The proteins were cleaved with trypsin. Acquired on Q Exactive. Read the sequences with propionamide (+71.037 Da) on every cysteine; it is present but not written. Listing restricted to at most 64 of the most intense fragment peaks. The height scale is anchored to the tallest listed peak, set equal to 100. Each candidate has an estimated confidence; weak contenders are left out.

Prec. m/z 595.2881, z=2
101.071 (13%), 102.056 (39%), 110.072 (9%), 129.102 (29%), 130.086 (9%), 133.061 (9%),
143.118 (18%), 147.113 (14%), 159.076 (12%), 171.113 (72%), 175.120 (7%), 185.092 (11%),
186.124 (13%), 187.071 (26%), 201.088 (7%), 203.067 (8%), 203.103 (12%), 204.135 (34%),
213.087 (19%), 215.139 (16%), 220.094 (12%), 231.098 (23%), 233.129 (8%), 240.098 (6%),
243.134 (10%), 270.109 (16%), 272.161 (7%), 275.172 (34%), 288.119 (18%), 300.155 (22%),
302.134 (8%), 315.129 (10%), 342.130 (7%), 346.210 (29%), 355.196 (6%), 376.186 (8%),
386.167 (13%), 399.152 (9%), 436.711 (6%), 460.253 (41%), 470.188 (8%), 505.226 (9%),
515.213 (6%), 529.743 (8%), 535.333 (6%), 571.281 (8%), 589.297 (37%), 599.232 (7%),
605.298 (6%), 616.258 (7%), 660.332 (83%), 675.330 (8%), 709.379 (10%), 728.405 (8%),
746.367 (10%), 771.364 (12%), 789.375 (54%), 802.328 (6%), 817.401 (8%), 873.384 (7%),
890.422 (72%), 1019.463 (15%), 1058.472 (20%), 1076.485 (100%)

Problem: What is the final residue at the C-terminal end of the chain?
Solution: Lysine (K)

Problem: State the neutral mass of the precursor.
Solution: 1188.562 Da, obtained as 2 × (m/z − 1.00728).

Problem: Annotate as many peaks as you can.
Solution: y1+ +K (147.11) | y2+ +G (204.14) | y3+ +A (275.17) | y4+ +A (346.21) | y5+ +N (460.25) | y6+ +E (589.30) | y7+ +A (660.33) | y8+ +E (789.38) | y9+ +T (890.42) | y10+ +E (1019.46) | y11+ +G (1076.49) | b2+ +IG (171.11) | b3+ +E (300.16) | y1-H2O+ (129.10) | y1-NH3+ (130.09) | y2-H2O+ (186.12) | y6-H2O+ (571.28) | y8-H2O+ (771.36) | y9-H2O++ (436.71) | y11-H2O+ (1058.47) | y11-H2O++ (529.74) | a2+ (143.12) | a3+ (272.16) | int. GE-CO (159.08) | int. GE (187.07) | int. EA (201.09) | int. ET-CO (203.10) | int. ET-H2O (213.09) | int. ET (231.10) | int. GET-H2O (270.11) | int. GET (288.12) | int. TEA (302.13) | int. AEN (315.13) | int. AENA (386.17) | imm(E) (102.06)

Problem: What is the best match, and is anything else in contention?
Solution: IGETEAENAAGK
Estimated confidence: very strong, 99%
Other possibilities: none